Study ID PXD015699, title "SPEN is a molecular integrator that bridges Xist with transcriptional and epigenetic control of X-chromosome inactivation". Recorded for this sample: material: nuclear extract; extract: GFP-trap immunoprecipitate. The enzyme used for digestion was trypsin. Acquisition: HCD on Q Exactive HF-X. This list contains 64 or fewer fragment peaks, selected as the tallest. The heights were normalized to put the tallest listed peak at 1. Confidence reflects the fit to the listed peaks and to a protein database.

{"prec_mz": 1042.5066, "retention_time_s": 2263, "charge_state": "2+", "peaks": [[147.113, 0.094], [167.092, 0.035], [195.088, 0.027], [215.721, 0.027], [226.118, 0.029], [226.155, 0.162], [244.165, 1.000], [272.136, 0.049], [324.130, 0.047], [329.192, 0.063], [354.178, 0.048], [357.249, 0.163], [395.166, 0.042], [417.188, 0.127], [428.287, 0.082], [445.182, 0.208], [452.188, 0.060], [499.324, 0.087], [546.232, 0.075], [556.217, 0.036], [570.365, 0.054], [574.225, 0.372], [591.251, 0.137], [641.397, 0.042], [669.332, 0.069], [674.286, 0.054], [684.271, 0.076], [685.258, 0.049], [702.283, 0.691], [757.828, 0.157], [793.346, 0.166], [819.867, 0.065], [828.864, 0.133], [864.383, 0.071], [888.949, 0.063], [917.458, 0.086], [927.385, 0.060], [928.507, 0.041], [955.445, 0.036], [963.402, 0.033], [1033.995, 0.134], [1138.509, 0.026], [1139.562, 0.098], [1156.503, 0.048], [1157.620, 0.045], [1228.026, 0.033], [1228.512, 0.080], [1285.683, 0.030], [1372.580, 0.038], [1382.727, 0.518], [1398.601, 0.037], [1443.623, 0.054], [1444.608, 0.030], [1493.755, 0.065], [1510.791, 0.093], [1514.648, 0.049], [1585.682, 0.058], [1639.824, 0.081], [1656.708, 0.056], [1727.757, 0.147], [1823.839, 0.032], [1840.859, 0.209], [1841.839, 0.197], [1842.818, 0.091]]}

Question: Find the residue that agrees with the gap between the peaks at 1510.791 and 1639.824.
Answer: Peak-to-peak difference 129.033; matches glutamate (E), residue mass 129.043.

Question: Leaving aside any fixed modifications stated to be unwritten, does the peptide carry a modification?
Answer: Modifications to report: none.

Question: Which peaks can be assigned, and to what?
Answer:
- y1 +K, 147.113
- y2 +P, 244.165
- y3 +L, 357.249
- y4 +A, 428.287
- y5 +A, 499.324
- y6 +A, 570.365
- y7 +A, 641.397
- y10 +SEA, 928.507
- y12 +QT, 1157.620
- y13 +Q, 1285.683
- y14 +P, 1382.727
- y15 +Q, 1510.791
- y16 +E, 1639.824
- y17++ +H, 888.949
- y18++ +G, 917.458
- b4, 445.182
- b5 +E, 574.225
- b6 +Q, 702.283
- b10, 1156.503
- b12 +SE, 1372.580
- b13 +A, 1443.623
- b14 +A, 1514.648
- b14++, 757.828
- b15 +A, 1585.682
- b15++, 793.346
- b16++ +A, 828.864
- b17 +A, 1727.757
- b17++, 864.383
- b18 +L, 1840.859
- y2-H2O, 226.155
- y15-NH3, 1493.755
- b5-H2O, 556.217
- b6-H2O, 684.271
- b6-NH3, 685.258
- b16-H2O++, 819.867
- a4, 417.188
- a5, 546.232
- a6, 674.286
- precursor-NH3++, 1033.995
- internal GH-CO, 167.092
- internal GH, 195.088
- internal QP, 226.118
- internal GHE, 324.130
- internal QPQ, 354.178
- internal HEQ, 395.166
- internal GHEQ, 452.188

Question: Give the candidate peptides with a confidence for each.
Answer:
#1 SYGHEQPQQTSEAAAAALPK (prob. 0.99)